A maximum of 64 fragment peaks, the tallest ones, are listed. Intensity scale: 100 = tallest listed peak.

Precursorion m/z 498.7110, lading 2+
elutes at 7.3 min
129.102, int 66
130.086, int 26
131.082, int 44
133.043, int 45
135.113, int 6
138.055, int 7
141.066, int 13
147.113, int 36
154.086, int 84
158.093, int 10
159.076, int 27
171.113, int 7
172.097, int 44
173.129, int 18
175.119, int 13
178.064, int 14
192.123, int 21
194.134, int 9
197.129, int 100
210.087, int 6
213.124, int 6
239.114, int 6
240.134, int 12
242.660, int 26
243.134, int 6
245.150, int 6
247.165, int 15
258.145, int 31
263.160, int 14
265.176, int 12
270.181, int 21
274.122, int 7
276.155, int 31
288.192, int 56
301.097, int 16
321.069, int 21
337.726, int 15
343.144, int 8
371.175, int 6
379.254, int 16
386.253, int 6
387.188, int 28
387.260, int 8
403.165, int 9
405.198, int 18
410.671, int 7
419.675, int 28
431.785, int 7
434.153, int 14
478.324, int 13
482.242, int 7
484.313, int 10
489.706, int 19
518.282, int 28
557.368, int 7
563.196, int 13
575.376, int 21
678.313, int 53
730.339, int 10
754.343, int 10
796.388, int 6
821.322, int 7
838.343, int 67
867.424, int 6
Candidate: GTC(+57.02)C(+57.02)LEEK [99%]
Modified residues: carbamidomethylation on C3 and carbamidomethylation on C4; Calculated mass: 995.4052 Da; Error: +2.2 ppm; Source protein: Inactive protein-arginine deiminase type-6 (PADI6, Q6TGC4); Protein positions: 639-646; Taxon: Homo sapiens; Precursor neutral mass: 995.407 Da; Stretches of unproven order: G1-T2
Identified fragments: 147.113 y1 +K, 276.155 y2 +E, 405.198 y3 +E, 518.282 y4 +L, 678.313 y5 +C(+57.02), 838.343 y6 +C(+57.02), 419.675 y6++, 159.076 b2 +GT, 129.102 y1-H2O, 130.086 y1-NH3, 258.145 y2-H2O, 387.188 y3-H2O, 821.322 y6-NH3, 410.671 y6-H2O++, 141.066 b2-H2O, 301.097 b3-H2O, 131.082 a2, 489.706 parent-H2O++, 403.165 internal-C(+57.02)LE, 434.153 internal-C(+57.02)C(+57.02)L, 563.196 internal-C(+57.02)C(+57.02)LE, 133.043 immonium C(cam)

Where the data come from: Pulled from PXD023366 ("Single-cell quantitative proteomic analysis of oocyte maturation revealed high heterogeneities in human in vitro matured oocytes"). Sample origin: Homo sapiens. Single oocytes lysed in RapiGest, reduced with DTT, alkylated with iodoacetamide, digested with trypsin, desalted on StageTips; label-free LC-MS/MS on a Q Exactive HF. Sample conditions: material: oocyte (single cell); time: germinal vesicle stage; treatment: none (immature). Digestion of the proteins employed trypsin. Recorded with HCD fragmentation (instrument: Q Exactive HF).